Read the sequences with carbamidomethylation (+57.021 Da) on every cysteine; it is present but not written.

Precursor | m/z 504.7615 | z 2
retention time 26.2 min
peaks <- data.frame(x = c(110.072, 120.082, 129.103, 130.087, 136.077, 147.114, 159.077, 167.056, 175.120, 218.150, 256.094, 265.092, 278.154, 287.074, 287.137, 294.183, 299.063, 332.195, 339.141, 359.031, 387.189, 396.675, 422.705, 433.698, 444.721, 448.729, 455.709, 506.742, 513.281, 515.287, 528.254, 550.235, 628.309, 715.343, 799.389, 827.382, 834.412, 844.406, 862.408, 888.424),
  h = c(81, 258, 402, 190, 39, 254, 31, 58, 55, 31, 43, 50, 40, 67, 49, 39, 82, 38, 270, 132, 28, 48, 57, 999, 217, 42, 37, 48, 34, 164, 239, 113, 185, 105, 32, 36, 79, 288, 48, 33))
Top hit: RIENDSFK
Probability correct: 0.99
Modified residues: none | Explained intensity: 38% | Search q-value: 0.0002 | From protein: ER membrane protein complex subunit 1 (CAALFM_C501410CA, A0A1D8PN56) | Taxon: Candida albicans | Measured neutral mass: 1007.508 Da | Order not fixed by the main ion series: R1-N4
Peak identities:
120.08,imm F
129.10,y1-H2O
130.09,y1-NH3
147.11,y1
294.18,y2
422.71,b7-H2O(2+)
513.28,b4
628.31,b5
715.34,b6
834.41,y7-H2O
844.41,b7-H2O
862.41,b7

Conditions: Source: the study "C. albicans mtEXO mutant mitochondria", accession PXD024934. This sample is of Candida albicans origin. Experimental condition: material: isolated mitochondria; extract: FASP trypsin digest. The proteins had been digested by trypsin. Recorded with HCD fragmentation (instrument: LTQ Orbitrap Elite).